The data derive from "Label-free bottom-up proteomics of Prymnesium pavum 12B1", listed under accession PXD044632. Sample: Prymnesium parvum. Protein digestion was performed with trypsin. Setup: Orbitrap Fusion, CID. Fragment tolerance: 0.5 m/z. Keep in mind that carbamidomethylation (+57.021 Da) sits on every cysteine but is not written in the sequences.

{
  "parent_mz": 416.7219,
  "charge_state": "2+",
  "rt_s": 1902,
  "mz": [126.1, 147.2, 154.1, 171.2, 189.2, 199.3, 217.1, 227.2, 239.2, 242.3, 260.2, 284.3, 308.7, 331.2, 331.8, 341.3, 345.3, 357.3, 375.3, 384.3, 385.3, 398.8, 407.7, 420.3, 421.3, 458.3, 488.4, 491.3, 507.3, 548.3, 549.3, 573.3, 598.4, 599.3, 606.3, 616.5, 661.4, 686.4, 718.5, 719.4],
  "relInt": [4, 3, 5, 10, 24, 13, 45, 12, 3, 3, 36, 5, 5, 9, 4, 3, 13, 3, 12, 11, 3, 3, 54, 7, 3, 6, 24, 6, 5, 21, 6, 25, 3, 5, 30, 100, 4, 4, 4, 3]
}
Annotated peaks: 147.2: y1, 260.2: y2, 375.3: y3, 488.4: y4, 345.3: b3, 458.3: b4, 573.3: b5, 242.3: y2-H2O, 357.3: y3-H2O, 599.3: y5-H2O, 407.7: p-H2O^2+
Proposed peptide: QSELDLK
Posterior probability: 0.98
PTMs: none | Formula: C35H61N9O14 | Backbone bonds with an ion: 4 of 6 | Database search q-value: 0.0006 | Taxon: Prymnesium parvum | Stretches of unproven order: Q1-E3